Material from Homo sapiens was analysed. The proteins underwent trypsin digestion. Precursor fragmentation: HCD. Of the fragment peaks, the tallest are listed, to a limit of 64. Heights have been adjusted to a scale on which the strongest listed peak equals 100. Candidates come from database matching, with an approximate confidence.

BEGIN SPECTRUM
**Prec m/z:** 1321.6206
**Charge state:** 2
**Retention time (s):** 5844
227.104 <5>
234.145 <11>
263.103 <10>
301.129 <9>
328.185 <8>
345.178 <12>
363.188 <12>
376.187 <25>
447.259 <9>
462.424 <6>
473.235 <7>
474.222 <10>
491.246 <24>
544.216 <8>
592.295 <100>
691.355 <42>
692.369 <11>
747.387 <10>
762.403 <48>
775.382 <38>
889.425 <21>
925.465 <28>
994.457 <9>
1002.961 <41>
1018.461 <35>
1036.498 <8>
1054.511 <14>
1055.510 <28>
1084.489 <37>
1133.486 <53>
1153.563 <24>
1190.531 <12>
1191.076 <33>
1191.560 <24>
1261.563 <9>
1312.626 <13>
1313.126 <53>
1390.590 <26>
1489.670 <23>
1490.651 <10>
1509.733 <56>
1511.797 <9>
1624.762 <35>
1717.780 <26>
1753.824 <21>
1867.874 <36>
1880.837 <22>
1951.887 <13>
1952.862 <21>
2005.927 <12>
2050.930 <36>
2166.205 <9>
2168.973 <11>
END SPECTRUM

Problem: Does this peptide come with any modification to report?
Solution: Yes, specifically deamidation on N9.

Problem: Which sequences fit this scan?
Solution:
  FDLVYHNEN(deam)GAEVVEYAVTQESK - 99%

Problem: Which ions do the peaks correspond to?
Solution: [(234.145, "y_2"), (263.103, "b_2"), (301.129, "int(YH)"), (328.185, "int(DLV)"), (345.178, "y_3-H2O"), (363.188, "y_3"), (376.187, "b_3"), (473.235, "y_4-H2O"), (474.222, "y_4-NH3"), (491.246, "y_4"), (544.216, "int(YHNE)"), (592.295, "y_5"), (691.355, "y_6"), (747.387, "a_6"), (762.403, "y_7"), (775.382, "b_6"), (889.425, "b_7"), (925.465, "y_8"), (994.457, "y_18-NH3²⁺"), (1002.961, "y_18²⁺"), (1018.461, "b_8"), (1036.498, "y_9-H2O"), (1054.511, "y_9"), (1084.489, "y_19²⁺"), (1133.486, "b_9"), (1153.563, "y_10"), (1190.531, "b_10"), (1261.563, "b_11"), (1312.626, "precursor-H2O²⁺"), (1313.126, "precursor-NH3²⁺"), (1390.590, "b_12"), (1489.670, "b_13"), (1509.733, "y_14"), (1624.762, "y_15"), (1717.780, "b_15"), (1753.824, "y_16"), (1867.874, "y_17"), (1880.837, "b_16"), (1951.887, "b_17"), (2050.930, "b_18")]

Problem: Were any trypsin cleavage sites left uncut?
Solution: None.